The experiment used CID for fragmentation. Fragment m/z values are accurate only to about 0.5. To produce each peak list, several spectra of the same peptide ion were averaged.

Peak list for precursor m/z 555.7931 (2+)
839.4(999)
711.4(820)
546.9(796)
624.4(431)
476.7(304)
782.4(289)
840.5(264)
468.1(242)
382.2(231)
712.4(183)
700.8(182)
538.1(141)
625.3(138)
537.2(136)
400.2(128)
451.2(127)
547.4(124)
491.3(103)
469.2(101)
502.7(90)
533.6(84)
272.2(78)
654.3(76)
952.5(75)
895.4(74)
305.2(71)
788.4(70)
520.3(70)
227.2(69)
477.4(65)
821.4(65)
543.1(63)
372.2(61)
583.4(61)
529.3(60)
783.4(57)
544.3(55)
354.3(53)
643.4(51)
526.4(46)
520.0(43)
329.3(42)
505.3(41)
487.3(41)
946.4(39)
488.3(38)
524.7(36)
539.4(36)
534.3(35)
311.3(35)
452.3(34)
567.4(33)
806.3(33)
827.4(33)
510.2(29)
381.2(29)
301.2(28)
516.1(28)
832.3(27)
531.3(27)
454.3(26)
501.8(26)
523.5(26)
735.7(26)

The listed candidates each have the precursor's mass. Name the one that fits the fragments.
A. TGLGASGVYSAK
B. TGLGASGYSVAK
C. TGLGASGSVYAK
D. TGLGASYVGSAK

Answer: A

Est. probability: 99%
Peaks accounted for:
  272.2 b3
  301.2 a4
  305.2 y3
  329.3 b4
  372.2 a5
  382.2 b5-H2O
  400.2 b5
  451.2 y4-NH3
  452.3 y4-NH3 iso1
  468.1 y4
  476.7 y10++
  487.3 b6
  505.3 y11++
  544.3 b7
  546.9 prec-H2O++
  567.4 y5
  624.4 y6
  643.4 b8
  711.4 y7
  712.4 y7 iso1
  782.4 y8
  783.4 y8 iso1
  788.4 b9-H2O
  806.3 b9
  821.4 y9-H2O
  839.4 y9
  840.5 y9 iso1
  946.4 b11-H2O
  952.5 y10